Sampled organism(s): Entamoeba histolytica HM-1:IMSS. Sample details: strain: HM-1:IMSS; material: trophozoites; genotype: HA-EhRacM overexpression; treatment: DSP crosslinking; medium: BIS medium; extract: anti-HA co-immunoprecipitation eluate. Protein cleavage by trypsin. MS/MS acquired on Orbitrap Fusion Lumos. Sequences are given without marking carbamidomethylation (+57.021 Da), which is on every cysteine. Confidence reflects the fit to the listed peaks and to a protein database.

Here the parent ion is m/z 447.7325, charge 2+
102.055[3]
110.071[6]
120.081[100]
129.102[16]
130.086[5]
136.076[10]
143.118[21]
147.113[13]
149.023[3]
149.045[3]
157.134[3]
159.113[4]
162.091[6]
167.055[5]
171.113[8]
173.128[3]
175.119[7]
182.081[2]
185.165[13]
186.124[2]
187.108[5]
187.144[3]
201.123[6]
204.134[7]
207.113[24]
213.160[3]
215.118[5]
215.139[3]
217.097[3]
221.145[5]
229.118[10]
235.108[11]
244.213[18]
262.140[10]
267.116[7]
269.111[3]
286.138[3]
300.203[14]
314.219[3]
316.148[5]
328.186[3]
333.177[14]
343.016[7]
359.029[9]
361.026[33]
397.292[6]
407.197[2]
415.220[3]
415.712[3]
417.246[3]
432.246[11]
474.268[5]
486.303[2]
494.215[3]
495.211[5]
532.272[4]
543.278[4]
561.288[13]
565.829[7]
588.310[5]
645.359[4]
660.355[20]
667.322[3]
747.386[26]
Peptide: FSVEVADK (confidence 99%)
Modifications: none
Molecular formula: C40H63N9O14
Error: +1.1 ppm
Backbone bonds with an ion: 7 of 7
Organism: Entamoeba histolytica
Residues whose order the peaks leave open: none
Annotation:
F immonium 120.081
y7 747.386
a2 207.113
internal VA-CO 143.118
y6 660.355
y1-H2O 129.102
y3 333.177
y1 147.113
y5 561.288
y4 432.246
b2 235.108
y2 262.140
internal VE 229.118
internal VA 171.113
internal VE-CO 201.123
y3-NH3 316.148
y1-NH3 130.086
internal SV 187.108
y5-H2O 543.278
internal SV-CO 159.113
E immonium 102.055
b2-H2O 217.097
internal VAD 286.138
internal VEV 328.186
y4-NH3 415.220